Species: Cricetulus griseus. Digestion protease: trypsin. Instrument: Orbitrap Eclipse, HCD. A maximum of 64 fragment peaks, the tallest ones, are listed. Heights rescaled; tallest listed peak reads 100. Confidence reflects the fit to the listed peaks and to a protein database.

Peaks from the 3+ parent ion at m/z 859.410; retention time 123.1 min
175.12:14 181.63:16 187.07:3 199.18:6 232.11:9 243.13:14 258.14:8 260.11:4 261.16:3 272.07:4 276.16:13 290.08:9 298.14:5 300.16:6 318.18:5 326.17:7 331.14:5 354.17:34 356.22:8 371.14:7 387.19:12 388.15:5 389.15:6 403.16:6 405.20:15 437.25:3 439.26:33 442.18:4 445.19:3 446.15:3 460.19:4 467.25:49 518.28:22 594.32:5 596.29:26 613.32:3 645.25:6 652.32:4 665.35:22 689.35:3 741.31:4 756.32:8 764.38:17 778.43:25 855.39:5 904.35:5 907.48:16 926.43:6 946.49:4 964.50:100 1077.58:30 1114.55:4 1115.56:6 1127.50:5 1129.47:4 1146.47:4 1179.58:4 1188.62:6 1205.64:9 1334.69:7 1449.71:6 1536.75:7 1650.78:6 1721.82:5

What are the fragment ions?
y2 +EK = 276.16 | y3 +E = 405.20 | y4 +L = 518.28 | y5 +F = 665.35 | y6 +L = 778.43 | y7 +E = 907.48 | y8 +G = 964.50 | y9 +L = 1077.58 | y10 +Q = 1205.64 | y11 +E = 1334.69 | y12 +D = 1449.71 | y13 +S = 1536.75 | y14 +N = 1650.78 | y15 +A = 1721.82 | b3 +(-17.03)-QEL = 354.17 | b4 +I = 467.25 | b5 +E = 596.29 | b6 +C(+57.02) = 756.32 | b7 +V = 855.39 | b8 +A = 926.43 | b10 +NS = 1127.50 | y2-H2O = 258.14 | y3-H2O = 387.19 | y8-H2O = 946.49 | y10-NH3 = 1188.62 | y10-H2O^2 = 594.32 | a3 = 326.17 | a4 = 439.26 | int GE = 187.07 | int C(+57.02)V-CO = 232.11 | int EL = 243.13 | int C(+57.02)V = 260.11 | int LF = 261.16 | int EC(+57.02)-H2O = 272.07 | int EC(+57.02) = 290.08 | int LGE = 300.16 | int C(+57.02)VA = 331.14 | int ELI = 356.22 | int EC(+57.02)V-H2O = 371.14 | int ANSD = 388.15 | int EC(+57.02)V = 389.15 | int IEC(+57.02) = 403.16 | int C(+57.02)VAN = 445.19 | int NSDE = 446.15 | int EC(+57.02)VA = 460.19

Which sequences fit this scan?
- (-17.03)-QELIEC(+57.02)VANSDEQLGELFLEEK [99%]

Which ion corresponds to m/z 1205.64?
m/z 1205.64 is labelled y10, which refers to the last 10 residues (QLGELFLEEK), charge 1+.

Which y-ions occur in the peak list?
y2, y3, y4, y5, y6, y7, y8, y9, y10, y11, y12, y13, y14 and y15.

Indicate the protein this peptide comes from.
Elongation factor G, mitochondrial (Gfm1, G3I518), residues 252 to 273.